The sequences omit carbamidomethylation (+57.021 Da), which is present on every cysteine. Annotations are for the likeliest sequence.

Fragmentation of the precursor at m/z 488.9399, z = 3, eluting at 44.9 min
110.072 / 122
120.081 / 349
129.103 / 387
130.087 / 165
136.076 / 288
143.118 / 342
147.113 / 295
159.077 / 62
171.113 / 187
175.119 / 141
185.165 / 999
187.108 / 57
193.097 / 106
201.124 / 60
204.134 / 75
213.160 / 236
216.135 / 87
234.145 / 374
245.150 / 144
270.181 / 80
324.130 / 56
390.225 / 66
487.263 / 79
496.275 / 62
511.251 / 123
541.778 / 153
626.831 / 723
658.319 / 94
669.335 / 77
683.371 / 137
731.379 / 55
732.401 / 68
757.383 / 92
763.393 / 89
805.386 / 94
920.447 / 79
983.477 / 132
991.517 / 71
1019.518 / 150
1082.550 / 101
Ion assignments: 185.17 (a2), 626.83 (y11^2), 129.10 (y1-18), 234.15 (y2), 143.12 (internal IG-28), 147.11 (y1), 136.08 (imm Y), 213.16 (b2), 171.11 (internal IG), 130.09 (y1-17), 541.78 (y9^2), 683.37 (y12^2), 983.48 (y8), 1082.55 (y9), 216.14 (y2-18), 270.18 (b3), 496.28 (y4), 187.11 (internal VS)
Ranking:
- VIGIVSERDYVSK: 0.99
Mods: none
Precursor mass error: -0.4 ppm
Share of listed intensity explained: 68%
Backbone bonds with an ion: 8 of 12
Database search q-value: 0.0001
Protein match: CBS domain-containing protein (Esi_0008_0234, D7G770)
Protein positions: 103-115
Protein's organism: Ectocarpus siliculosus
Measured neutral mass: 1463.798 Da
Order not shown by the fragments: S6-D9, Y10-V11

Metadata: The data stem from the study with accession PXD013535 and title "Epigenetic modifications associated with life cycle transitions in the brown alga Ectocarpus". Species sampled: Ectocarpus siliculosus. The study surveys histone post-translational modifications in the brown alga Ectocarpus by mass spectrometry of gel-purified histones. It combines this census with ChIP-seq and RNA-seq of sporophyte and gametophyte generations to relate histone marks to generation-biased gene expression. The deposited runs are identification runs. Recorded for this sample: strain: Ec32; material: histones from isolated nuclei; extract: acid-extracted histones, SDS-PAGE gel band, protease digest. The proteins had been digested by trypsin. How were the spectra acquired? On Q Exactive HF-X, using HCD.